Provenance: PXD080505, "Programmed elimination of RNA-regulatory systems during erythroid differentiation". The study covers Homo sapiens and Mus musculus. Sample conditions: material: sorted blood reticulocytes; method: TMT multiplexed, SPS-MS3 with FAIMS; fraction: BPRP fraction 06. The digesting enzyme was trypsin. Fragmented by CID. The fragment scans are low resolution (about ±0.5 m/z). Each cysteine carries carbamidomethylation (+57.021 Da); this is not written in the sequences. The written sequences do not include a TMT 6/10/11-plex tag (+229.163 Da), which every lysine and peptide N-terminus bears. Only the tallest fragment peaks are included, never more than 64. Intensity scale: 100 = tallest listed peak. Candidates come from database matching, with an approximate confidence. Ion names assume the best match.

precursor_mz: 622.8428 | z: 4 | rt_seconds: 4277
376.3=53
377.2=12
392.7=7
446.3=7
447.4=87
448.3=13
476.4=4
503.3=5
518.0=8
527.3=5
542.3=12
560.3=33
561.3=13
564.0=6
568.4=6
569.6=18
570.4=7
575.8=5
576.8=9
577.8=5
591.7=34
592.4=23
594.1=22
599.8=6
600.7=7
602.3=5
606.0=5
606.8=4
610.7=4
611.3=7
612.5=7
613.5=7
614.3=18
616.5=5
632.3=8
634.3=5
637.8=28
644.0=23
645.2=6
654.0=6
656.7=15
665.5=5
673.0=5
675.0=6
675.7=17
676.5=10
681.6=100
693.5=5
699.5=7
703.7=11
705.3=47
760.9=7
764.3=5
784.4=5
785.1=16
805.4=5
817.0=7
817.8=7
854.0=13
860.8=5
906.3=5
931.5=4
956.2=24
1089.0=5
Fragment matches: [(376.3, "y1 +K"), (447.4, "y2 +A"), (560.3, "y3 +L"), (654.0, "y9 2+"), (703.7, "y10 2+ +V"), (527.3, "b3 +AIL"), (591.7, "b10 2+"), (785.1, "b13 2+ +EQE"), (956.2, "b16-H2O 2+"), (542.3, "b9 2+ or y3-H2O"), (656.7, "b11 2+ or b4"), (377.2, "y1 isotope"), (448.3, "y2 isotope"), (561.3, "y3 isotope")]
Likeliest peptide: AILEGAGQNVEQECSLLAK - 99%
Modified residues: only the fixed ones
Calculated monoisotopic mass: 2487.3409 Da
Bond coverage: 7 of 18
Source protein: Protein mono-ADP-ribosyltransferase PARP14 (Parp14, Q2EMV9)
Measured neutral mass: 2487.342 Da